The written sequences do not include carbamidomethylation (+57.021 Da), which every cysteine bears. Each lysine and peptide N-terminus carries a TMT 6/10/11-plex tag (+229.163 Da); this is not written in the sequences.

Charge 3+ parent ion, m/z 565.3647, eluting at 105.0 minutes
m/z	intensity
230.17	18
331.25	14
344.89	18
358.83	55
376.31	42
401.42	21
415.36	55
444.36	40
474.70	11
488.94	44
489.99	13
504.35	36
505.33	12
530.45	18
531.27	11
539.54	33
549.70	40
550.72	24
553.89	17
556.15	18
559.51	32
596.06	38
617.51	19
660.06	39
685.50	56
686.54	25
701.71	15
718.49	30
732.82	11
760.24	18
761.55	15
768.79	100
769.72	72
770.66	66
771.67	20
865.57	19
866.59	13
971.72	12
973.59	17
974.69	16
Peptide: KEIFTLQK (firm, 99%)
Molecular formula: C71[13C]12H139N14[15N]3O19 | Share of listed intensity explained: 37% | Bond coverage: 6 of 7 | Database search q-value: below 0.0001
Annotated peaks: 358.83 -> b2^2, 376.31 -> y1, 415.36 -> b3^2, 488.94 -> b4^2, 504.35 -> y2, 505.33 -> y2 13C, 530.45 -> b5-H2O^2, 539.54 -> b5^2, 596.06 -> b6^2, 617.51 -> y3, 660.06 -> b7^2, 718.49 -> y4, 865.57 -> y5

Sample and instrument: Sample source (organism): Homo sapiens. Proximity-labeling proteomics compared the interaction partners of the closely related G protein subunits Gαi1 and Gαi2 to explain why Gαi1 engages targets such as PDZ-RhoGEF more strongly. Labeled proteins were digested on bead, multiplexed with TMT 11-plex and fractionated, so each run mixes all conditions. Digestion of the proteins employed trypsin. The fragmentation method was CID, and the measurements were made on Orbitrap Fusion. Fragment masses are of low resolution, good to about 0.5 m/z.